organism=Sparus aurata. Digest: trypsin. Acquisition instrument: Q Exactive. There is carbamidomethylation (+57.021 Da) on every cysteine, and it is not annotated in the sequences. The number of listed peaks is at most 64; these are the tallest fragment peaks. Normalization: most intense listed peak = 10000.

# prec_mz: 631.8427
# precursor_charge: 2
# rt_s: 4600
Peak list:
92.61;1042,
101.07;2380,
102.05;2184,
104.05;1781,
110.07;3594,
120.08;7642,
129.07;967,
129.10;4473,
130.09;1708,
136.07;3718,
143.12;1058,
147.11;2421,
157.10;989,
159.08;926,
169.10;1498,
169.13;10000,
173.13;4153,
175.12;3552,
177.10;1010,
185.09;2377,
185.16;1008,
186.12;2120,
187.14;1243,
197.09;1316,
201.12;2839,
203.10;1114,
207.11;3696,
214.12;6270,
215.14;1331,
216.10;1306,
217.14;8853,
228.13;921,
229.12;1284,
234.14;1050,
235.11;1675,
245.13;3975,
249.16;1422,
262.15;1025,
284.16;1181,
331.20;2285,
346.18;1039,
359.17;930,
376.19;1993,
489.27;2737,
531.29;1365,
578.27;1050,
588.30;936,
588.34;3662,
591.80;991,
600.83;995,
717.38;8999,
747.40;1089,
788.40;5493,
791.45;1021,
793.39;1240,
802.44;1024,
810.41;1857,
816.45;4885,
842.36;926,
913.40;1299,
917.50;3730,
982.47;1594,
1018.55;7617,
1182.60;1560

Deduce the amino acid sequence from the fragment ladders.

In neutral form, the 2+ precursor at m/z 631.8427 has a mass of 1261.671 Da.

y series read C-terminus first; origin at water plus a proton (19.018):
y1 175.12: +156.10 = R
y2 262.15: +87.03 = S
y3 376.19: +114.04 = N
y4 489.27: +113.08 = L/I
y5 588.34: +99.07 = V
y6 717.38: +129.04 = E
y7 816.45: +99.07 = V
y8 917.50: +101.05 = T
y9 1018.55: +101.05 = T
The gap from the last y ion to the whole peptide (MH+) is 244.13, which corresponds to possibly F + P, or L/I + M (order not shown)

b ladder from the N-terminus, baseline proton = 1.007:
b2 245.13: +244.12 = possibly F + P, or L/I + M (order not shown)
b3 346.18: +101.05 = T

So far the sequence reads (244.12 Da)TTVEVLNSR, with masses in place of the unread parts. L is written for L/I.

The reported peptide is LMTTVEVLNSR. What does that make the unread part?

- LM: calculated 244.125, observed 244.12
The peptide's calculated mass is 1261.670 Da.

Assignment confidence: 99%
Ions assigned: 102.05 -> Imm-E, 104.05 -> Imm-M, 175.12 -> y1, 217.14 -> a2, 245.13 -> b2, 262.15 -> y2, 346.18 -> b3, 359.17 -> y3-17, 376.19 -> y3, 489.27 -> y4, 588.34 -> y5, 717.38 -> y6, 816.45 -> y7, 917.50 -> y8, 1018.55 -> y9